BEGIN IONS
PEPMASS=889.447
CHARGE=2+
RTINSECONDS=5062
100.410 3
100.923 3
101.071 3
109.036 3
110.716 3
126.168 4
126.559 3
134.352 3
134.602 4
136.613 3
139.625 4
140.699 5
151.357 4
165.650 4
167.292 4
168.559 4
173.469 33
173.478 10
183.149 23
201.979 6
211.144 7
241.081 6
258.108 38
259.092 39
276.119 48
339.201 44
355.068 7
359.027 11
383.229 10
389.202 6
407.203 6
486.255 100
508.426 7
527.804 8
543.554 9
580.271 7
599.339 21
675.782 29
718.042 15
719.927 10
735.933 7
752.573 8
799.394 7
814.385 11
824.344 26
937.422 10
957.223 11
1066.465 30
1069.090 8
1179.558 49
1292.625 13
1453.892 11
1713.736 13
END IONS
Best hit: [Gln->pyro-Glu]-QPKNEEDIEIIPIQE
Probability correct: 99%
Mods: cyclisation to pyroglutamate on the N-terminus
Share of listed intensity explained: 61%
Bond coverage: 8 of 14
From protein: B-lymphocyte antigen CD20 (MS4A1, P11836)
Observed mass: 1776.879 Da
Ions assigned: 276.119: y2 +QE, 389.202: y3 +I, 486.255: y4 +P, 599.339: y5 +I, 580.271: b5, 824.344: b7 +ED, 937.422: b8 +I, 1066.465: b9 +E, 1179.558: b10 +I, 1292.625: b11 +I, 258.108: y2-H2O, 259.092: y2-NH3, 183.149: internal IP-CO, 211.144: internal IP, 339.201: internal PIQ, 101.071: Q immonium

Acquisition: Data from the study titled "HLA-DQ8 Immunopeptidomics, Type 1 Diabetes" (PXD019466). Species: Homo sapiens. Cells lysed, HLA-DQ purified with anti-DQ antibody (SPV-L3), peptides eluted with acetic acid, RP-HPLC fractionated, concatenated fractions analysed by nanoLC on Orbitrap Fusion, data-dependent acquisition. Sample preparation did not include digestion with a protease. What were the spectra measured on? Orbitrap Fusion.